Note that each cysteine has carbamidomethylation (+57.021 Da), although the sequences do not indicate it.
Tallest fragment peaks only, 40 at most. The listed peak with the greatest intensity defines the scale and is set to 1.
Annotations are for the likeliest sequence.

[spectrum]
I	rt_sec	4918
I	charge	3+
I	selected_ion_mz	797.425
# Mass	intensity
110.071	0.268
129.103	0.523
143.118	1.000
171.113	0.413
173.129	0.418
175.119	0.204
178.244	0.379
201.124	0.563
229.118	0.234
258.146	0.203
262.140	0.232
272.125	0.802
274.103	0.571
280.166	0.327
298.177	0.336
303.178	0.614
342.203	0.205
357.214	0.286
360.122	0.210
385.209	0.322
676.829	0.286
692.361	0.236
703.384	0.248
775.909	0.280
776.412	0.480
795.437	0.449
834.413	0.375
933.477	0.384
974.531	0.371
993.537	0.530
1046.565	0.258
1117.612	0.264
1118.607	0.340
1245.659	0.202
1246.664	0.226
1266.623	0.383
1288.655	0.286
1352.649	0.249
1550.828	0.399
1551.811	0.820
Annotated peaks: 175.119 y1 +R, 303.178 y3 +GA, 703.384 y7, 834.413 y8 +M, 933.477 y9 +V, 1046.565 y10 +L, 1117.612 y11 +A, 1245.659 y12 +Q, 1550.828 y15 +PAH, 775.909 y15++, 171.113 b2 +GI, 143.118 a2, 274.103 internal TGD, 280.166 internal PTV-H2O, 298.177 internal PTV, 110.071 imm. H, 776.412 y15++ 13C, 1118.607 y11 13C, 1246.664 y12 13C
Top candidate: GITGDPTVVPAHQALVMATLN(deam)GAR, 0.85; anything else, 0.15
Molecular formula: C103H172N30O33S
Monoisotopic mass: 2389.2424 Da
Share of listed intensity explained: 47%
Bonds covered: 10 of 23
Measured neutral mass: 2389.253 Da
Order not fixed by the main ion series: G1-I2, T3-V9, P10-H12, A18-N21, G22-A23

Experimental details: The sample was prepared from Moorella thermoacetica ATCC 39073. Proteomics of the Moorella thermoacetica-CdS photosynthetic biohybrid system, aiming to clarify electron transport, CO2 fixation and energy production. The sample: strain: ATCC 39073. Enzyme: trypsin. Instrument: Orbitrap Fusion Lumos; fragmentation: HCD.